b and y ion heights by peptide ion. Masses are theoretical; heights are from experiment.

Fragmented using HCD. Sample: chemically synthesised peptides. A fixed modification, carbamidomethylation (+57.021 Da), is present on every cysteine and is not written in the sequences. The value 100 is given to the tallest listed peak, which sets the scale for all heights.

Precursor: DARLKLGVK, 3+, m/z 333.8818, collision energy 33
[
ion 147.1128: 100 = y(1)
ion 172.0899: 2 = b(3)(2+)
ion 187.0713: 8 = b(2)
ion 208.6470: 7 = y(4)(2+)
ion 246.1812: 22 = y(2)
ion 272.6945: 2 = y(5)(2+)
ion 292.6794: 3 = b(5)(2+)
ion 303.2027: 82 = y(3)
ion 329.2365: 2 = y(6)(2+)
ion 343.1725: 78 = b(3)
ion 349.2214: 16 = b(6)(2+)
ion 377.7321: 10 = b(7)(2+)
ion 407.2871: 6 = y(7)(2+)
ion 416.2867: 39 = y(4)
ion 427.2664: 3 = b(8)(2+)
ion 442.8056: 9 = y(8)(2+)
ion 456.2565: 20 = b(4)
ion 544.3817: 2 = y(5)
ion 584.3515: 50 = b(5)
ion 697.4355: 4 = b(6)
ion 754.4570: 7 = b(7)
]

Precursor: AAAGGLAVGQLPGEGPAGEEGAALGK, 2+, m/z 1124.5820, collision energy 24
[
ion 204.1343: 7 = y(2)
ion 317.2183: 6 = y(3)
ion 328.1616: 2 = b(5)
ion 388.2554: 6 = y(4)
ion 441.2456: 12 = b(6)
ion 459.2926: 1 = y(5)
ion 512.2827: 21 = b(7)
ion 516.3140: 4 = y(6)
ion 611.3511: 24 = b(8)
ion 645.3566: 4 = y(7)
ion 668.3726: 4 = b(9)
ion 670.3281: 2 = y(15)(2+)
ion 796.4312: 17 = b(10)
ion 831.4207: 5 = y(9)
ion 868.9443: 2 = y(19)(2+)
ion 904.4629: 3 = y(20)(2+)
ion 909.5153: 50 = b(11)
ion 961.0049: 1 = y(21)(2+)
ion 989.5156: 2 = y(22)(2+)
ion 999.5106: 5 = y(11)
ion 1006.5680: 2 = b(12)
ion 1018.0264: 4 = y(23)(2+)
ion 1053.5449: 3 = y(24)(2+)
ion 1056.5320: 16 = y(12)
ion 1185.5746: 2 = y(13)
ion 1192.6321: 6 = b(14)
ion 1242.5961: 4 = y(14)
ion 1249.6536: 2 = b(15)
ion 1339.6488: 100 = y(15)
ion 1417.7434: 1 = b(17)
ion 1452.7329: 15 = y(16)
ion 1580.7915: 3 = y(17)
ion 1603.8075: 1 = b(19)
ion 1637.8130: 28 = y(18)
ion 1736.8813: 8 = y(19)
ion 1807.9185: 3 = y(20)
ion 1931.9458: 1 = b(23)
]

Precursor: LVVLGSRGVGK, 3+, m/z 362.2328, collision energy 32
[
ion 147.1128: 5 = y(1)
ion 204.1343: 8 = y(2)
ion 213.1598: 25 = b(2)
ion 312.2282: 1 = b(3)
ion 330.6930: 11 = y(7)(2+)
ion 360.2242: 3 = y(4)
ion 387.2350: 31 = y(8)(2+)
ion 436.7693: 9 = y(9)(2+)
ion 516.3253: 1 = y(5)
ion 603.3573: 5 = y(6)
ion 660.3787: 100 = y(7)
ion 773.4628: 60 = y(8)
ion 872.5312: 3 = y(9)
]

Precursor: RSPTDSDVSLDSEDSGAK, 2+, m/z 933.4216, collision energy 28
[
ion 147.1128: 24 = y(1)
ion 218.1499: 11 = y(2)
ion 244.1404: 6 = b(2)
ion 275.1714: 18 = y(3)
ion 362.2034: 99 = y(4)
ion 477.2303: 19 = y(5)
ion 557.2678: 100 = b(5)
ion 606.2729: 5 = y(6)
ion 693.3050: 68 = y(7)
ion 759.3268: 58 = b(7)
ion 808.3319: 19 = y(8)
ion 858.3952: 31 = b(8)
ion 860.3688: 6 = b(17)(2+)
ion 921.4160: 5 = y(9)
ion 945.4272: 6 = b(9)
ion 1008.4480: 22 = y(10)
ion 1058.5112: 19 = b(10)
ion 1107.5165: 44 = y(11)
ion 1173.5382: 61 = b(11)
ion 1309.5754: 60 = y(13)
ion 1389.6128: 15 = b(13)
ion 1504.6398: 33 = b(14)
ion 1719.7303: 13 = b(17)
]

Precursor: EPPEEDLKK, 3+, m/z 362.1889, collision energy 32
[
ion 147.1128: 100 = y(1)
ion 194.6496: 40 = y(3)(2+)
ion 227.1026: 96 = b(2)
ion 252.1630: 4 = y(4)(2+)
ion 275.2078: 64 = y(2)
ion 324.1554: 2 = b(3)
ion 388.2918: 49 = y(3)
ion 429.7320: 96 = y(7)(2+)
ion 503.3188: 26 = y(4)
ion 632.3614: 57 = y(5)
ion 761.4039: 94 = y(6)
ion 858.4567: 4 = y(7)
]

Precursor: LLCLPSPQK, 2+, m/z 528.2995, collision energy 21
[
ion 147.1128: 4 = y(1)
ion 227.1754: 42 = b(2)
ion 372.2242: 6 = y(3)
ion 387.2061: 39 = b(3)
ion 415.2155: 36 = y(7)(2+)
ion 459.2562: 4 = y(4)
ion 471.7575: 9 = y(8)(2+)
ion 500.2901: 20 = b(4)
ion 556.3090: 76 = y(5)
ion 669.3930: 28 = y(6)
ion 684.3749: 2 = b(6)
ion 829.4236: 100 = y(7)
ion 909.4863: 5 = b(8)
ion 942.5077: 6 = y(8)
]

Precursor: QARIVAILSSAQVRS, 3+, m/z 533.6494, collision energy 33
[
ion 106.0499: 4 = y(1)
ion 200.1030: 10 = b(2)
ion 235.1477: 2 = b(4)(2+)
ion 262.1510: 6 = y(2)
ion 284.6819: 3 = b(5)(2+)
ion 320.2005: 15 = b(6)(2+)
ion 356.2041: 2 = b(3)
ion 361.2194: 11 = y(3)
ion 367.6932: 1 = y(7)(2+)
ion 376.7425: 8 = b(7)(2+)
ion 424.2352: 2 = y(8)(2+)
ion 433.2845: 3 = b(8)(2+)
ion 469.2881: 3 = b(4)
ion 476.8005: 3 = b(9)(2+)
ion 489.2780: 24 = y(4)
ion 516.2958: 1 = y(10)(2+)
ion 560.3151: 33 = y(5)
ion 568.3566: 7 = b(5)
ion 622.3721: 4 = y(12)(2+)
ion 639.3937: 87 = b(6)
ion 647.3471: 47 = y(6)
ion 700.4226: 1 = y(13)(2+)
ion 734.3792: 100 = y(7)
ion 752.4777: 90 = b(7)
ion 847.4632: 27 = y(8)
ion 865.5618: 13 = b(8)
ion 960.5472: 2 = y(9)
]

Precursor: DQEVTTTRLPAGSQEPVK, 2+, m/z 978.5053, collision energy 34
[
ion 147.1128: 38 = y(1)
ion 244.0928: 46 = b(2)
ion 246.1812: 15 = y(2)
ion 343.2340: 100 = y(3)
ion 373.1354: 52 = b(3)
ion 472.2038: 8 = b(4)
ion 472.2766: 7 = y(4)
ion 573.2515: 5 = b(5)
ion 600.3351: 3 = y(5)
ion 687.3672: 4 = y(6)
ion 692.3832: 4 = y(13)(2+)
ion 742.9070: 5 = y(14)(2+)
ion 744.3887: 8 = y(7)
ion 792.4412: 10 = y(15)(2+)
ion 807.3919: 3 = b(15)(2+)
ion 815.4258: 2 = y(8)
ion 856.9625: 6 = y(16)(2+)
ion 912.4785: 29 = y(9)
ion 920.9918: 20 = y(17)(2+)
ion 931.4479: 17 = b(8)
ion 1025.5626: 7 = y(10)
ion 1044.5320: 18 = b(9)
ion 1141.5848: 1 = b(10)
ion 1181.6637: 3 = y(11)
ion 1212.6219: 6 = b(11)
ion 1269.6433: 3 = b(12)
ion 1282.7114: 4 = y(12)
ion 1356.6754: 5 = b(13)
ion 1383.7590: 4 = y(13)
ion 1484.8068: 7 = y(14)
ion 1613.7766: 5 = b(15)
]

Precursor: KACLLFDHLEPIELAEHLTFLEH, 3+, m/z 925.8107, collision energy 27
[
ion 156.0768: 100 = y(1)
ion 200.1394: 4 = b(2)
ion 285.1194: 22 = y(2)
ion 360.1700: 3 = b(3)
ion 398.2034: 9 = y(3)
ion 448.7349: 7 = y(7)(2+)
ion 473.2541: 6 = b(4)
ion 493.2498: 18 = b(8)(2+)
ion 513.2562: 3 = y(8)(2+)
ion 545.2719: 7 = y(4)
ion 548.7747: 5 = y(9)(2+)
ion 549.7919: 9 = b(9)(2+)
ion 586.3381: 10 = b(5)
ion 605.3168: 8 = y(10)(2+)
ion 614.3132: 42 = b(10)(2+)
ion 646.3195: 13 = y(5)
ion 662.8395: 10 = b(11)(2+)
ion 669.8381: 3 = y(11)(2+)
ion 719.3816: 11 = b(12)(2+)
ion 733.4066: 6 = b(6)
ion 759.4036: 13 = y(6)
ion 774.9065: 32 = y(13)(2+)
ion 783.9029: 21 = b(13)(2+)
ion 839.4278: 4 = y(14)(2+)
ion 840.4449: 18 = b(14)(2+)
ion 848.4335: 15 = b(7)
ion 875.9634: 6 = b(15)(2+)
ion 895.9698: 5 = y(15)(2+)
ion 896.4625: 22 = y(7)
ion 940.4847: 10 = b(16)(2+)
ion 964.4993: 8 = y(16)(2+)
ion 1009.0142: 6 = b(17)(2+)
ion 1025.5051: 10 = y(8)
ion 1065.5563: 7 = b(18)(2+)
ion 1095.5470: 7 = y(18)(2+)
ion 1096.5422: 19 = y(9)
ion 1098.5764: 8 = b(9)
ion 1116.0801: 5 = b(19)(2+)
ion 1209.6262: 9 = y(10)
ion 1227.6190: 15 = b(10)
ion 1310.6776: 13 = b(22)(2+)
ion 1324.6719: 5 = b(11)
ion 1338.6688: 4 = y(11)
]